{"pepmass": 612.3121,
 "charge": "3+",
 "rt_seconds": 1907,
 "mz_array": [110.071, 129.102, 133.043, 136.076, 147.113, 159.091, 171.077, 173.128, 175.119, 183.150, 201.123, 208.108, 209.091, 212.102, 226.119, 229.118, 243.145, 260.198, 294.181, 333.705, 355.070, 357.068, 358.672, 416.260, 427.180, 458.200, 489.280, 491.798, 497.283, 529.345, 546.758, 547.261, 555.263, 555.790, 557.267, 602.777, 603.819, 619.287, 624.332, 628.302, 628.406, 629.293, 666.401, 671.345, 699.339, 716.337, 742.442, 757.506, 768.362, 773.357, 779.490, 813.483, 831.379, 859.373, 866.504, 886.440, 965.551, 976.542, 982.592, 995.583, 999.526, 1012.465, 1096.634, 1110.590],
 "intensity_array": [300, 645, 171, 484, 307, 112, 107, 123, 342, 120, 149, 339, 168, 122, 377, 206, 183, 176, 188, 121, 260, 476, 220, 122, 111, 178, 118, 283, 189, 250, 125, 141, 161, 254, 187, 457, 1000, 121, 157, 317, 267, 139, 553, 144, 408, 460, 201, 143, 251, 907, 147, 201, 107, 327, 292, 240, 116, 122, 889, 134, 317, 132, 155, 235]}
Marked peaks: 147.113 is y1 +K; 260.198 is y2 +L; 628.406 is y6; 742.442 is y7 +N; 813.483 is y8 +A; 976.542 is y9 +Y; 458.200 is b4; 557.267 is b5 +V; 628.302 is b6 +A; 699.339 is b7 +A; 859.373 is b8 +C(+57.02); 129.102 is y1-H2O; 671.345 is a7; 831.379 is a8; 133.043 is Imm-C(cam); 136.076 is Imm-Y
Peptide: REGDVAAC(+57.02)YANPSLALK, 99%
Mods: carbamidomethylation on C8
Elemental formula: C78H127N23O26S
Precursor mass error: +5.5 ppm
Explained intensity: 25%
Cleavages seen: 10 of 16
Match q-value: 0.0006
Taxon: Bos taurus
Order taken from the database: R1-D4, P12-A15

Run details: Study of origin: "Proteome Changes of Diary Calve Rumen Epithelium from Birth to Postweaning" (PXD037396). Species of origin: Bos taurus. Sample conditions: strain: Holstein; material: rumen epithelium. Protease for the digest: trypsin. Fragment spectra were generated by HCD and measured on Q Exactive HF.